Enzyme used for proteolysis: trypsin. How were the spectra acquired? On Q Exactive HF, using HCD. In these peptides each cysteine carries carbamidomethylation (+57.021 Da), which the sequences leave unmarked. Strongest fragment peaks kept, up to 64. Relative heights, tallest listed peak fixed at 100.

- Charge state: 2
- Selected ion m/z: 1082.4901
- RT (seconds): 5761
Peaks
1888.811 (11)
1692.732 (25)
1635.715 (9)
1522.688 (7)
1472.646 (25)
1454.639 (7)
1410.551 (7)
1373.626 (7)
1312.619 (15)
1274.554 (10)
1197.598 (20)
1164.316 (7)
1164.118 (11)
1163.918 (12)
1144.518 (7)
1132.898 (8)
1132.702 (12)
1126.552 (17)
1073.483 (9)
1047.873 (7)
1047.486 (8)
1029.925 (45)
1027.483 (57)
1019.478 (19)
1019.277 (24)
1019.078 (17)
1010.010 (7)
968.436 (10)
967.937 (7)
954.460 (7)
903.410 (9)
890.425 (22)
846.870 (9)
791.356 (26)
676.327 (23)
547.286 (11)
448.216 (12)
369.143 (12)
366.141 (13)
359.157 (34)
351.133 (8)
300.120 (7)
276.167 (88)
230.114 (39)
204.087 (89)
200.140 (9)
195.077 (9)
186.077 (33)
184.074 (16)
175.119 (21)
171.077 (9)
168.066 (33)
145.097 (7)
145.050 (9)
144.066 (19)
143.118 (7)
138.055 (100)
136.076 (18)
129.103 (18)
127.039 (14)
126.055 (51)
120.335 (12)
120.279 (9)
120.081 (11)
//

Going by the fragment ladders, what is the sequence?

The neutral mass of the precursor (m/z 1082.4901, 2+) is 2162.966 Da.

y-ion series, C-terminus onward, starting at 19.018 (water plus a proton):
y1 175.119: +156.101 = R
y2 276.167: +101.048 = T
y4 448.216: +172.049 = a gap that may be D + G (this step gives no order)
y5 547.286: +99.070 = V
y6 676.327: +129.041 = E
y7 791.356: +115.029 = D
y8 890.425: +99.069 = V
y9 1027.483: +137.058 = H
y10 1126.552: +99.069 = V
y11 1197.598: +71.046 = A
y12 1312.619: +115.021 = D
y13 1472.646: +160.027 = C(+57.02)
y14 1635.715: +163.069 = Y
y15 1692.732: +57.017 = G
From the last y ion to the whole peptide (MH+): 471.24 = a gap of unknown composition

The b series goes from the N-terminus, and its starting value is a proton (1.007):
b2 230.114: +229.107 = a gap that may be Q + T (this step gives no order)
b3 359.157: +129.043 = E
b ion 1274.554: +915.397 = a gap of unknown composition
b ion 1373.626: +99.072 = V
b ion 1888.811: +515.185 = a gap of unknown composition
MH+ less water exceeds the last b ion by 257.15, corresponding to a gap that may be E + K, or R + T (this step gives no order)

Between the cleavages of b 359.157 and y 1692.732, by the precursor mass: 113.09 = L/I

Partial sequence: [229.107]ELGYCDAVHVDEV[172.049]TR. L is written for L/I.

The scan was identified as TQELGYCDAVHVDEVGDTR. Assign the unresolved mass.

Gap 229.107 -> TQ (229.106)
Gap 172.049 -> GD (172.048)
Total: 2162.954 Da calculated, 2162.966 Da from the precursor.

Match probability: 99%
Labelled peaks: 136.076 immonium Y, 175.119 y(1)+, 230.114 b(2)+, 276.167 y(2)+, 359.157 b(3)+, 448.216 y(4)+, 547.286 y(5)+, 676.327 y(6)+, 791.356 y(7)+, 846.870 y(15)++, 890.425 y(8)+, 903.410 y(16)++, 967.937 y(17)++, 968.436 y(17)++ isotope, 1027.483 y(9)+, 1073.483 prec-H2O++, 1126.552 y(10)+, 1197.598 y(11)+, 1274.554 b(11)+, 1312.619 y(12)+, 1373.626 b(12)+, 1454.639 y(13)-H2O+, 1472.646 y(13)+, 1635.715 y(14)+, 1692.732 y(15)+, 1888.811 b(17)+